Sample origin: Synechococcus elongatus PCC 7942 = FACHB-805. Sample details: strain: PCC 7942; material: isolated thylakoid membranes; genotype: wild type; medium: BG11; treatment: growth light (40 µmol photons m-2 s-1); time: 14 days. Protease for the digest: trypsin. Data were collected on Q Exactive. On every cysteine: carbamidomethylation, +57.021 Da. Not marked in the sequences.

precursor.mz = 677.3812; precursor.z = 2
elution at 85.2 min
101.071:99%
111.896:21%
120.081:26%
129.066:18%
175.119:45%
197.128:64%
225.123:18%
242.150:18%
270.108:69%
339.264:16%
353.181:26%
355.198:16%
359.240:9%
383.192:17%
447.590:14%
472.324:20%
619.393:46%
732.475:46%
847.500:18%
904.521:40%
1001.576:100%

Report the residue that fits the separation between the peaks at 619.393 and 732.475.
A difference of 113.082 is observed; it matches leucine or isoleucine (L/I), residue mass 113.084.

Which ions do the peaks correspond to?
175.119 -> y1 +R | 359.240 -> y3 +AL | 472.324 -> y4 +L | 619.393 -> y5 +F | 732.475 -> y6 +I | 847.500 -> y7 +D | 904.521 -> y8 +G | 1001.576 -> y9 +P | 225.123 -> b2 +[Gln->pyro-Glu]-QI | 353.181 -> b3 +Q | 197.128 -> a2 | 242.150 -> int. IQ | 270.108 -> int. PGD | 383.192 -> int. PGDI | 101.071 -> Imm-Q | 120.081 -> Imm-F

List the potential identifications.
[Gln->pyro-Glu]-QIQPGDIFLALR [0.99]

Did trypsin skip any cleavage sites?
The peptide contains none.

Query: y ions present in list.
y1, y3, y4, y5, y6, y7, y8 and y9.

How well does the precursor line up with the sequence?
+1.9 ppm, based on a calculated m/z of 677.3799.